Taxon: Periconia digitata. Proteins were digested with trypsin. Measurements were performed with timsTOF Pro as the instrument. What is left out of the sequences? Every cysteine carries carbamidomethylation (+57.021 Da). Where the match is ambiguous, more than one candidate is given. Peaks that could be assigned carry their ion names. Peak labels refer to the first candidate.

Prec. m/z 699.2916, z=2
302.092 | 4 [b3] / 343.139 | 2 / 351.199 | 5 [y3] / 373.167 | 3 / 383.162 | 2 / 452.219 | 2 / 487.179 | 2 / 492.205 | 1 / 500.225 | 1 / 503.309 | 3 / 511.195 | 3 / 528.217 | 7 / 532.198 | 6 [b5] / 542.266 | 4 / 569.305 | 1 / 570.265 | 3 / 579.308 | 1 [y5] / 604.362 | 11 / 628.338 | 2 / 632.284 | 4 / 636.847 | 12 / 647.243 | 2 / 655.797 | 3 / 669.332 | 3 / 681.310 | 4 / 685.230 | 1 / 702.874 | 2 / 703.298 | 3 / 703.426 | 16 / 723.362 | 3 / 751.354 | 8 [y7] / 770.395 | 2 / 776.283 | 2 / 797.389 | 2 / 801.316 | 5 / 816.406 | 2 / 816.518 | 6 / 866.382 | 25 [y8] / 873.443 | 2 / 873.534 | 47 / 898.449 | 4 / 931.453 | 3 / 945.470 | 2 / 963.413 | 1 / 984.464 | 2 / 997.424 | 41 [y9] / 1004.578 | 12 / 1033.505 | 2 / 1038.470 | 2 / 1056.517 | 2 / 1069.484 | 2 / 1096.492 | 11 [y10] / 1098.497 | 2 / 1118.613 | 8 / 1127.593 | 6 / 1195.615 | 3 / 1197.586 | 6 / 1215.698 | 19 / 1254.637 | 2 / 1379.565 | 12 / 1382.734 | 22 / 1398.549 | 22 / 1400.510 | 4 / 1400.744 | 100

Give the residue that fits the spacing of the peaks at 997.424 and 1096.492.
gap=99.068; residue=valine (V); residue mass=99.068

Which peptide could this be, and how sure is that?
DGEVMDGDEVFGK
Estimated probability: 99%

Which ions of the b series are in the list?
b3 and b5.

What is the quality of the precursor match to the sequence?
theoretical_mz=699.2981; error=-9.3 ppm.

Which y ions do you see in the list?
y3, y5, y7, y8, y9 and y10.

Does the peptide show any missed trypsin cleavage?
No missed sites.